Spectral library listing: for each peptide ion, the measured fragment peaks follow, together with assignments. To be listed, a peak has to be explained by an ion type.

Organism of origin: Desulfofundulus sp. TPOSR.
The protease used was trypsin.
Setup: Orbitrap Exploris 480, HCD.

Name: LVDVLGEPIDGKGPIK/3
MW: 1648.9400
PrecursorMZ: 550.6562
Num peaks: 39
102.055 7 Imm-E
129.103 9 y1-H2O
130.087 3 y1-NH3
147.113 10 y1
155.082 4 internal GP
159.077 4 internal GE-CO
171.113 10 internal LG
183.150 11 internal PI-CO
185.166 93 a2
187.074 6 internal GE
187.108 23 internal VD-CO
211.145 6 internal PI
213.161 31 b2
215.103 33 internal VD
300.157 13 internal LGE
314.173 7 internal VDV
326.173 5 internal PID
328.188 37 b3
385.208 11 internal DVLG
414.273 12 y4
427.261 6 b4
462.781 66 y9^2+
511.287 6 internal PIDGK
518.298 8 y10-H2O^2+
555.814 17 y11^2+
568.314 4 internal PIDGKG
599.391 17 y6
603.351 3 y12-H2O^2+
612.356 26 y12^2+
661.891 4 y13^2+
714.417 28 y7
719.404 14 y14^2+
827.500 9 y8
906.546 3 y9-H2O
924.555 100 y9
1053.594 7 y10
1092.608 3 y11-H2O
1110.621 35 y11
1223.703 9 y12
Conf.: very strong, 99%

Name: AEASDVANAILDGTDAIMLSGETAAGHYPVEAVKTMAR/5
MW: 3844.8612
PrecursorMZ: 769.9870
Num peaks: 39
104.054 12 Imm-M
173.092 32 a2
186.088 14 internal AN
201.087 43 b2
201.124 11 internal LS
217.138 18 internal IM-CO
229.119 12 internal LD
245.133 11 internal IM
272.127 14 b3
274.106 16 internal ASD
345.141 12 internal GTDA
389.132 11 internal DGTD
474.186 12 b5
555.244 21 b6-H2O
573.252 35 b6
629.981 24 y18^3+
644.286 11 b7
658.996 31 y19^3+
696.695 25 y20^3+
740.369 56 y21^3+
758.340 21 b8
765.400 15 y14^2+
765.906 17 y14^2+ isotope
778.068 15 y22^3+
800.923 15 y15^2+
829.370 50 b9
851.450 20 y16^2+
915.964 10 y17^2+
925.442 18 b10-NH3
942.462 27 b10
944.470 44 y18^2+
987.991 100 y19^2+
1044.541 68 y20^2+
1101.607 37 y10
1110.065 87 y21^2+
1166.599 29 y22^2+
1202.123 12 y23^2+
1259.633 10 y24^2+
1264.660 14 y11
Conf.: very strong, 99%

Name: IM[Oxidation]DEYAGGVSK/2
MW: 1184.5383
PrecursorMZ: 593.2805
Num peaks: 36
129.103 11 y1-H2O
130.087 3 y1-NH3
136.076 3 Imm-Y
147.113 8 y1
197.130 14 b2-CH4SO
216.135 5 y2-H2O
234.146 26 y2
245.078 3 internal DE
261.128 28 b2
263.071 12 internal M[Oxidation]D
312.157 3 b3-CH4SO
333.215 4 y3
376.155 10 b3
390.237 7 y4
392.114 10 internal M[Oxidation]DE
408.142 4 internal DEY
441.201 3 b4-CH4SO
447.258 28 y5
479.179 2 internal DEYA
504.738 19 y10-CH4SO^2+
518.296 34 y6
527.729 3 y10-H2O^2+
528.229 6 y10-NH3^2+
536.737 15 y10^2+
555.178 3 internal M[Oxidation]DEY
561.280 32 prec-CH4SO^2+
681.360 38 y7
789.345 3 b8-CH4SO
792.392 5 y8-H2O
810.403 22 y8
888.417 3 b9-CH4SO
907.422 6 y9-H2O
925.431 100 y9
1008.470 17 y10-CH4SO
1054.453 3 y10-H2O
1072.468 29 y10
Conf.: very strong, 99%